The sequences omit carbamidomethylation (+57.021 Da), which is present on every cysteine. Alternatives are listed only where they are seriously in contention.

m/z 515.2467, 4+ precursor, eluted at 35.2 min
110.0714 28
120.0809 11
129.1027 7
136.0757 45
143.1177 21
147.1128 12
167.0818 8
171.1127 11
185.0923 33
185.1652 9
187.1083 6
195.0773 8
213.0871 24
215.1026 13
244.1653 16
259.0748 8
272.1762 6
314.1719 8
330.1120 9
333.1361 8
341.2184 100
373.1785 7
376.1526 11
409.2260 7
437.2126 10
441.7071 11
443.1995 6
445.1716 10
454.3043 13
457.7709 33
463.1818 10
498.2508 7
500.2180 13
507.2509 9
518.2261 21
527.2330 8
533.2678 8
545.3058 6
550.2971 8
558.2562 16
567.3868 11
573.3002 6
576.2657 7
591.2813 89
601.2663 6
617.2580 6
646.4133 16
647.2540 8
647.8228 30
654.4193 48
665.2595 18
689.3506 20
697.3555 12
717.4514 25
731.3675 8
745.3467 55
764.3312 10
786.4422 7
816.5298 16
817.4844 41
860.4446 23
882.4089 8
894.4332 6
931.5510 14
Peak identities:
591.2813 → y10^2
745.3467 → y6
647.8228 → y11^2
110.0714 → immonium H
518.2261 → b5
665.2595 → b6
500.2180 → b5-H2O
697.3555 → y12^2
147.1128 → y1
441.7071 → y7^2
437.2126 → int. GELH
764.3312 → b7
330.1120 → b3-H2O
647.2540 → b6-H2O
882.4089 → y7
533.2678 → y4
259.0748 → b2-H2O
498.2508 → y8^2
373.1785 → y6^2
129.1027 → y1-H2O
601.2663 → b6-CH4SO
443.1995 → b4-H2O
Candidates, best first:
  EM(+15.99)ALGM(+15.99)VIGELHPDDRDK (confident)
PTMs: oxidation on M2 and oxidation on M6; Elemental formula: C85H140N24O31S2; Theoretical neutral mass: 2056.9558 Da; Precursor mass error: +0.9 ppm; Bond coverage: 9 of 17; Precursor neutral mass: 2056.958 Da; Order taken from the database: E1-G5, G9-E10, P13-D14, D15-D17
Likely also present: DPYSILPPK, 2+, precursor 515.28. Ions: b2 213.0871, y2 244.1653, y3 341.2184, b3 376.1526, y4 454.3043, b4 463.1818, y5 567.3868, b5 576.2657, y6 654.4193, b6 689.3506, y7 817.4844

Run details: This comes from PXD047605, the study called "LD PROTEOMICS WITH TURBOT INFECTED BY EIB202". Taxon: Scophthalmus maximus. Sample conditions: material: liver lipid droplets; time: 48 hours post-injection; treatment: PBS injection (control). Peptides were generated by digestion with trypsin. Instrument: Q Exactive HF, HCD.